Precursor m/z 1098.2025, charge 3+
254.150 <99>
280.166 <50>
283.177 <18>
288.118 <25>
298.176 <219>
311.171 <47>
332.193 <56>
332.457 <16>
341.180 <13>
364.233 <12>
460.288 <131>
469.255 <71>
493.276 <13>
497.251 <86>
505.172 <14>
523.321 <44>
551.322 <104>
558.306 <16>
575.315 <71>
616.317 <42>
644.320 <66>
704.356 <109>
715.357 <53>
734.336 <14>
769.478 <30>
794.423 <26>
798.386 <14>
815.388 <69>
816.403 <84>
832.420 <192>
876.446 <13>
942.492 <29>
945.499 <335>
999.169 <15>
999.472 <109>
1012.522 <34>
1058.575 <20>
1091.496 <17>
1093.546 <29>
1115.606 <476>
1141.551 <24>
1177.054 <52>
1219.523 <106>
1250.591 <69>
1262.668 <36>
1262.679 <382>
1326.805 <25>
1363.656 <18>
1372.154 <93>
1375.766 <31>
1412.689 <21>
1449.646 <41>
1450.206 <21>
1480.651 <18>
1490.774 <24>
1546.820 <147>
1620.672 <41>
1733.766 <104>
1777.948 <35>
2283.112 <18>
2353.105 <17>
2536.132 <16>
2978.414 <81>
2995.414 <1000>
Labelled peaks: 332.193 y3, 460.288 y4, 575.315 y5, 704.356 y6, 832.420 y7, 945.499 y8, 1058.575 y9, 1115.606 y10, 558.306 y10^2+, 1262.679 y11, 1375.766 y12, 1546.820 y14, 2995.414 y27, 298.176 b3, 551.322 b6, 794.423 b8, 1012.522 b10, 815.388 y7-NH3, 2978.414 y27-NH3, 280.166 b3-H2O, 523.321 a6, 254.150 int PGV, 288.118 int TEG, 311.171 int PGVG, 497.251 int PGVGW, 505.172 int TC[Carbamidomethyl]QD, 644.320 int PGVGWF
Assignment: SPIPGVGWFATC[Carbamidomethyl]QDTEGNLFGIIQEDKNAK
Reliability: 99%
Formula: C146H222N38O47S; Share of listed intensity explained: 74%; Bond coverage: 15 of 29; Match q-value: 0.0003; Source protein: Putative glyoxalase/bleomycin resistance domain protein (NVIE_017150, A0A060HHB4); Organism: Nitrososphaera viennensis; Precursor neutral mass: 3291.586 Da

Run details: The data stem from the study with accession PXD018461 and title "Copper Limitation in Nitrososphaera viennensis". The origin of the sample is Nitrososphaera viennensis EN76. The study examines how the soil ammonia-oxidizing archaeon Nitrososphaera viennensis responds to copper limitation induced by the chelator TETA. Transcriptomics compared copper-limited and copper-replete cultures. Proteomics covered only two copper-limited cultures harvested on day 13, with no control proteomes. Experimental condition: strain: EN76; material: cells; treatment: copper limitation (TETA chelator); time: 13 days; extract: TRIzol protein extract. Enzymatic digestion was performed using trypsin. Measured on Q Exactive Plus. These are deconvoluted peaks, so an ion of higher charge, the precursor included, can appear at its 1+ m/z.